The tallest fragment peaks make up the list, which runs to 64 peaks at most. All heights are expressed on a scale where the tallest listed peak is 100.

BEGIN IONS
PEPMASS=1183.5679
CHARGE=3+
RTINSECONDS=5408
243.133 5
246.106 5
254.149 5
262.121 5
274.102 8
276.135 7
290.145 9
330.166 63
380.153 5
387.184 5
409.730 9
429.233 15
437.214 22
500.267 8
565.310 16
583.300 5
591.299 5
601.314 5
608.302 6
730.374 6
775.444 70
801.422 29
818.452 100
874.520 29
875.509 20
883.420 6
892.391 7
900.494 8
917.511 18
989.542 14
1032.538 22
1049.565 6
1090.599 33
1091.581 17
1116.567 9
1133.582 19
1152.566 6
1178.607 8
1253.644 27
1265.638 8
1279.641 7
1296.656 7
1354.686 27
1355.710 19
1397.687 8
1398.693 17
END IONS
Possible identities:
#1 SELVATFQELM(ox)YAFNNGGYTYTDVPIK(carb)FDR (40%)
Matched peaks:
818.452  y6
330.166  b3
801.422  y6-NH3
437.214  y3
1032.538  y8
1133.582  y9
917.511  y7
429.233  b4
409.730  y6(2+)
1116.567  y9-NH3
290.145  y2
900.494  y7-NH3
500.267  b5
1397.687  y11
1279.641  y10-NH3
276.135  internal FQ
1296.656  y10
730.374  b7-H2O
601.314  b6
583.300  b6-H2O
591.299  y4-NH3
243.133  internal EL

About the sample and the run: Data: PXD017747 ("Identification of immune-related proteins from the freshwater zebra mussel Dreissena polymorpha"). The specimen is from Dreissena polymorpha. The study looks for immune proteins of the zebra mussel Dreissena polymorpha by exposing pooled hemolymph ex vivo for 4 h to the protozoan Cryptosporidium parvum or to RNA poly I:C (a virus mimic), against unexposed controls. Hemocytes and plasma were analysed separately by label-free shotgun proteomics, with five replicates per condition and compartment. Protein digestion was performed with trypsin. Spectra from Q Exactive HF.